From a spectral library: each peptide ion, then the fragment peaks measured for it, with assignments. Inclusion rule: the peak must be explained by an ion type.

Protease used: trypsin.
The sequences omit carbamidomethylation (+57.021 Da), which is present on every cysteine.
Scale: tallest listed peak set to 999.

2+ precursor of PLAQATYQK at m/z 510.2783
136.077   47 (immonium Y)
147.113   37 (y_1+)
183.149   407 (a_2+)
200.102   33 (int AQ)
211.143   180 (b_2+)
257.161   37 (y_2-H2O+)
258.144   70 (y_2-NH3+)
275.168   38 (y_2+)
282.179   90 (b_3+)
410.239   39 (b_4+)
438.241   106 (y_3+)
481.273   43 (b_5+)
539.291   72 (y_4+)
564.304   59 (b_6-H2O+)
582.321   39 (b_6+)
610.318   149 (y_5+)
721.348   97 (y_6-NH3+)
727.383   36 (b_7-H2O+)
738.365   55 (y_6+)
792.394   40 (y_7-NH3+)
809.407   569 (y_7+)
873.446   21 (b_8+)
922.506   282 (y_8+)
1019.554   999 (prec+)
P(correct): 99%